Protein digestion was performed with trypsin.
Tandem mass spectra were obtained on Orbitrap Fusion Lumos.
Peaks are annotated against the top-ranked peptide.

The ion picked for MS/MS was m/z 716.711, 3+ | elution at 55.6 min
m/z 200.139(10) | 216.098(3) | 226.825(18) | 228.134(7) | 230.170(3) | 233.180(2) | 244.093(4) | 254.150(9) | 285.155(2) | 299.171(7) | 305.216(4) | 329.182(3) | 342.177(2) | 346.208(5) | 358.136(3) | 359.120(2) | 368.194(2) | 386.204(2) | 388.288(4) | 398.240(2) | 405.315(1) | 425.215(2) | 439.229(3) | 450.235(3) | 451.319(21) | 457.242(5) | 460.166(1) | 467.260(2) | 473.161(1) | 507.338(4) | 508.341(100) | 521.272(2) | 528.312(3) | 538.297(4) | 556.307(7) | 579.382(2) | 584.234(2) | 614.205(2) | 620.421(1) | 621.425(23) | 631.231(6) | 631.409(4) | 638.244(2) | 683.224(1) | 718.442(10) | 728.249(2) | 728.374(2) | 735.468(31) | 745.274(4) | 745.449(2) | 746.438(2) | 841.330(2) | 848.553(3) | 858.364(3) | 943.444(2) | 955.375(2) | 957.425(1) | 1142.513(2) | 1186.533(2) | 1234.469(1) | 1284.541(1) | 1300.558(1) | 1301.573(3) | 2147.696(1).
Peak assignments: y1 at 451.32, y2 at 508.34, y3 at 621.43, y4 at 735.47, y5 at 848.55, b4 at 329.18, b5 at 457.24, b6 at 556.31, b10 at 943.44, b12 at 1186.53, y4-NH3 at 718.44, b3-H2O at 254.15, b5-H2O at 439.23, b6-H2O at 538.30, a6 at 528.31, int QV-CO at 200.14, int NT at 216.10, int QV at 228.13, int NE at 244.09, int GQV at 285.16, int IGQ at 299.17, int NIN at 342.18, int NEN at 358.14, int DNE at 359.12, int SIGQ at 386.20, int IGQV at 398.24, int TDNE at 460.17, int DNEN at 473.16, tag ion at 305.22
Best hit: ASIGQVGNTDNENINLGK[+304.2071] - very strong, 99%
Mods: a TMTpro tag on K18; Formula: C83[13C]7H151N25[15N]2O33; Theoretical neutral mass: 2147.1143 Da; Intensity explained: 74%; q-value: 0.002; Observed mass: 2147.111 Da; Stretches of unproven order: A1-G4, G7-D10, N11-E12